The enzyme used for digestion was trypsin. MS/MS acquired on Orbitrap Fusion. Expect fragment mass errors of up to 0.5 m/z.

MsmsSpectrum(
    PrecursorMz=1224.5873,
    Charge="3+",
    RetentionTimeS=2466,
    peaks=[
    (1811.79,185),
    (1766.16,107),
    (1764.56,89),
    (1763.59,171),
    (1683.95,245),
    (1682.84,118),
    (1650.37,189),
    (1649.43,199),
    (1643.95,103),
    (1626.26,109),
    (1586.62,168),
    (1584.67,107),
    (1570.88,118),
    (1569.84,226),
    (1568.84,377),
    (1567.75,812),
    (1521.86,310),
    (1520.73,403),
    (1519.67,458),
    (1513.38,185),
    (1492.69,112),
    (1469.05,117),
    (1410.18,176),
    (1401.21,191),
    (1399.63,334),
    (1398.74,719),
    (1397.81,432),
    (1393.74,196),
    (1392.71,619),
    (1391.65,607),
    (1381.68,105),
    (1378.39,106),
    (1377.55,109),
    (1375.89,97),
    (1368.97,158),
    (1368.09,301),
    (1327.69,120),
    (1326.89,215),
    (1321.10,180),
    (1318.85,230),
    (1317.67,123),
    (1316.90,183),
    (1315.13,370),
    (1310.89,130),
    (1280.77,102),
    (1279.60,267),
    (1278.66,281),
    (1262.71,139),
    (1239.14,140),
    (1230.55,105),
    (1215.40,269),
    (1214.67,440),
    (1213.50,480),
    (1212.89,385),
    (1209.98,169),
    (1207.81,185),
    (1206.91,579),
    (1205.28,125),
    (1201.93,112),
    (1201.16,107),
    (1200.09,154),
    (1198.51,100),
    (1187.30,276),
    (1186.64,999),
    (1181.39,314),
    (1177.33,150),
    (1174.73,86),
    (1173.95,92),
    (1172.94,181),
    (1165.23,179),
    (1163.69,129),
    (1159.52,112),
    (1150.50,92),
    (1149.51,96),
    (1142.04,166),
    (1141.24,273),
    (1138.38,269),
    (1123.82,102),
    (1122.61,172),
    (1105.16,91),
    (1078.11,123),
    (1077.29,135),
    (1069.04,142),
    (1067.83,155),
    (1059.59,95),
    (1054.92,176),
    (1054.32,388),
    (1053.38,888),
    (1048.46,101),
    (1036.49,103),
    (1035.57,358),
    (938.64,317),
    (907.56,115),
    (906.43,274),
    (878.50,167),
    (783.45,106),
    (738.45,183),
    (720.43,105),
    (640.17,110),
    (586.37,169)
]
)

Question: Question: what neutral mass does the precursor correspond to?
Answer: By the relation M = (m/z − 1.00728) × 3, M is 3670.740 Da.

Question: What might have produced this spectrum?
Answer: DRDYVASVENELKPMLEDGIAIC(cam)DTVYAEVEK
Chance of being right: 99%

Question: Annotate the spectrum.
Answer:
1186.64: y31+++
1053.38: y9 or b18++
1567.75: y14
1392.71: b12 isotope
1391.65: b12
1213.50: y10
1519.67: b13
1214.67: y10 isotope
1397.81: y12
1520.73: b13 isotope
1568.84: y14 isotope
1035.57: b9
938.64: y8
1368.09: b24++
1278.66: b11
906.43: b8 or y16++
1141.24: y20++
1138.38: b20++
1279.60: b11 isotope
1649.43: b29++
1811.79: y16
738.45: y6
1763.59: b31++
1077.29: y19++
1682.84: y15
1492.69: y13-H2O
1584.67: b28++
720.43: b6
1036.49: b9 isotope
1149.51: b10

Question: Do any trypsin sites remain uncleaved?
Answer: n = 1; after R2.